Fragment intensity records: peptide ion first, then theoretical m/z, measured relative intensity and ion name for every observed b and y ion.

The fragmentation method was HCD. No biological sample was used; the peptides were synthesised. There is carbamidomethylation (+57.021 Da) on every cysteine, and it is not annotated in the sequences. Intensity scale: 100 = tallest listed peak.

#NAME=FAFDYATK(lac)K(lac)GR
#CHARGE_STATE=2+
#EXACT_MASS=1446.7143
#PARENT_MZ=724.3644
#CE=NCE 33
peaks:
804.46  100 <y6>
1082.55  82 <y8>
967.52  79 <y7>
733.42  77 <y5>
1229.62  58 <y9>
219.11  55 <b2>
632.37  30 <y4>
432.26  24 <y3>
232.14  17 <y2>
175.12  14 <y1>
1300.65  13 <y10>
481.21  12 <b4>
366.18  5 <b3>
484.26  4 <y7^2>
367.21  2 <y5^2>
644.27  1 <b5>
715.31  1 <b6>

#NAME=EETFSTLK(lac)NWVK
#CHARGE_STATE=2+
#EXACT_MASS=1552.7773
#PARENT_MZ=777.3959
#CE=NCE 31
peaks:
147.11  100 <y1>
546.30  95 <y4>
746.42  78 <y5>
1047.58  72 <y8>
859.50  55 <y6>
259.09  53 <b2>
246.18  34 <y2>
960.55  31 <y7>
432.26  27 <y3>
360.14  24 <b3>
1295.70  19 <y10>
1194.65  17 <y9>
480.78  3 <y7^2>
1407.68  2 <b11>
594.24  1 <b5>
507.21  1 <b4>

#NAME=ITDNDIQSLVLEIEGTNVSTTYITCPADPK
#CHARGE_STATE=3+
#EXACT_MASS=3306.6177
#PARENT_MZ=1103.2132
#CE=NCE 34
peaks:
244.17  100 <y2>
527.28  77 <y5>
788.36  39 <y7>
215.14  35 <b2>
147.11  35 <y1>
1064.51  34 <y9>
559.24  30 <b5>
1353.64  28 <y12>
687.31  25 <y6>
672.32  25 <b6>
901.44  16 <y8>
1099.56  15 <b10>
1165.56  15 <y10>
1266.60  12 <y11>
444.21  9 <b4>

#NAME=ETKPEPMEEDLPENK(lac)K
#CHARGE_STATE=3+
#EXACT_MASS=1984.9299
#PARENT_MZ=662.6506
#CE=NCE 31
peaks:
687.37  100 <y5>
344.19  50 <y5^2>
1186.49  17 <b10>
461.27  13 <y3>
915.48  10 <y7>
590.31  9 <y4>
800.45  8 <y6>
347.23  6 <y2>
585.29  6 <b5>
942.42  5 <b8>
400.73  5 <y6^2>
1044.52  5 <y8>
813.38  5 <b7>
147.11  4 <y1>
1173.56  2 <y9>
231.10  2 <b2>
536.24  1 <b9^2>
682.34  1 <b6>
1299.58  1 <b11>
814.38  1 <y13^2>
701.33  1 <y11^2>
471.72  1 <b8^2>
1071.47  1 <b9>
878.43  1 <y14^2>
341.67  1 <b6^2>
407.19  1 <b7^2>
652.81  1 <y10^2>
522.76  1 <y8^2>
456.25  1 <b4>
593.75  1 <b10^2>
587.29  1 <y9^2>
650.29  1 <b11^2>
1401.66  1 <y11>
295.66  1 <y4^2>
180.10  1 <b3^2>
920.42  1 <b15^2>
458.24  1 <y7^2>

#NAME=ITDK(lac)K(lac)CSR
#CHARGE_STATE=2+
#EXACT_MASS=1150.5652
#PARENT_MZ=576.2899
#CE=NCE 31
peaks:
175.12  100 <y1>
215.14  54 <b2>
262.15  28 <y2>
330.17  11 <b3>
530.28  4 <b4>
730.40  2 <b5>
311.65  1 <y4^2>
822.41  1 <y5>

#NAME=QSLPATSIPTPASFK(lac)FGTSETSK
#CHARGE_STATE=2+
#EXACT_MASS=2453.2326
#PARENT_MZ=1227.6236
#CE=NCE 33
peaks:
1656.81  100 <y15>
856.40  89 <y8>
1458.71  78 <y13>
709.34  77 <y7>
329.18  75 <b3>
216.10  57 <b2>
1056.52  41 <y9>
551.27  25 <y5>
1290.62  24 <y11>
335.19  21 <y3>
652.31  16 <y6>
147.11  15 <y1>
234.14  14 <y2>
685.35  14 <b7>
426.23  13 <b4>

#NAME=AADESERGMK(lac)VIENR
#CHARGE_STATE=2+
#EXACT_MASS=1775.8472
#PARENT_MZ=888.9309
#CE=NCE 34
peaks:
289.16  100 <y2>
175.12  83 <y1>
258.11  33 <b3>
1018.53  29 <y8>
531.29  25 <y4>
1246.57  21 <b11>
760.38  18 <y12^2>
418.20  18 <y3>
630.36  14 <y5>
587.82  13 <y9^2>
143.08  13 <b2>
1147.50  12 <b10>
830.47  10 <y6>
1488.70  9 <b13>

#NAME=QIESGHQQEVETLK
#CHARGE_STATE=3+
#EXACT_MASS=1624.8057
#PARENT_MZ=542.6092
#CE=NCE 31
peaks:
147.11  100 <y1>
740.36  40 <b13^2>
628.32  32 <y11^2>
556.29  20 <y9^2>
692.84  20 <y12^2>
371.19  20 <b3>
490.29  19 <y4>
718.40  14 <y6>
589.36  11 <y5>
458.22  11 <b4>
260.20  10 <y2>
242.15  9 <b2>
361.24  8 <y3>
584.80  8 <y10^2>
749.38  6 <y13^2>
519.24  5 <b9^2>
652.30  5 <b6>
974.52  4 <y8>
515.25  2 <b5>
780.36  2 <b7>
908.42  2 <b8>
245.65  1 <y4^2>
1136.53  1 <b10>

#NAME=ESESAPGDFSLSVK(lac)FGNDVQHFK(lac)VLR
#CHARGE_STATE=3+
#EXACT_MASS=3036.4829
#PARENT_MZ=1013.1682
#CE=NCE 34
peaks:
175.12  100 <y1>
1384.73  51 <y11>
1531.80  44 <y12>
288.20  40 <y2>
871.51  32 <y6>
217.08  32 <b2>
999.57  22 <y7>
1098.64  21 <y8>
734.46  19 <y5>
1213.67  18 <y9>
587.39  17 <y4>
866.46  15 <y13^2>
387.27  15 <y3>
1267.66  15 <y21^2>
1731.92  13 <y13>
959.51  12 <y15^2>
1327.71  12 <y10>
692.87  10 <y11^2>
346.12  7 <b3>

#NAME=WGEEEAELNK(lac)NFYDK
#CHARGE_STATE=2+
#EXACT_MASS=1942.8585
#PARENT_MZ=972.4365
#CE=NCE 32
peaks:
373.15  100 <b3>
686.31  97 <y5>
244.11  95 <b2>
1113.56  77 <y8>
147.11  76 <y1>
1000.47  76 <y7>
1313.64  71 <y10>
886.43  71 <y6>
425.20  67 <y3>
1242.60  59 <y9>
262.14  54 <y2>
572.27  45 <y4>
1442.68  35 <y11>
502.19  31 <b4>
631.24  29 <b5>
1571.72  21 <y12>
1757.79  17 <y14>
702.27  12 <b6>
899.38  9 <b14^2>
1700.77  5 <y13>
1058.44  5 <b9>
831.32  2 <b7>
629.78  2 <b10^2>
1519.67  1 <b12>